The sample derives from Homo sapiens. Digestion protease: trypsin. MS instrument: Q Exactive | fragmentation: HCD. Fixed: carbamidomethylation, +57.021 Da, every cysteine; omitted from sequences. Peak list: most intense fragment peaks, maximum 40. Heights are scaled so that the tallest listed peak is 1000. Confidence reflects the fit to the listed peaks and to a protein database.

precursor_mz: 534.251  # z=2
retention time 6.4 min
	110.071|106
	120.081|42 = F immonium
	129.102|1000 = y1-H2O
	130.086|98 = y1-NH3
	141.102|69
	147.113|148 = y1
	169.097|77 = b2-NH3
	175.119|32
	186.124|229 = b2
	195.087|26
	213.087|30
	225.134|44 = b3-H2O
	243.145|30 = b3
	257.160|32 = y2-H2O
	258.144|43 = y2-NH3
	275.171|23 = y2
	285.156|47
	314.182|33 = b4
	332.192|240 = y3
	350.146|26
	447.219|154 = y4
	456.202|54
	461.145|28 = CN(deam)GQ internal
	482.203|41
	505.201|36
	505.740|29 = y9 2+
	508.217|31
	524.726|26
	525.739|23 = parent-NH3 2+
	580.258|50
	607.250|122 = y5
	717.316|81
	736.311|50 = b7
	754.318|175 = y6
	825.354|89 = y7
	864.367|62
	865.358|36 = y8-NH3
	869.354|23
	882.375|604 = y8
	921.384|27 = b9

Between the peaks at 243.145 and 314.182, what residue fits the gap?
Peak-to-peak difference 71.037; matches alanine (A), residue mass 71.037.

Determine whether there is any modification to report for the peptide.
Yes, the peptide is modified: deamidation on N7.

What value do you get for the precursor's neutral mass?
1066.487 Da [(m/z − 1.00728) × 2].

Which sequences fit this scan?
GKGAFCN(deam)GQK
Assignment confidence: secure, 99%

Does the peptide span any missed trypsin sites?
1 altogether: after K2.

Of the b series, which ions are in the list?
b2, b3, b4, b7 and b9.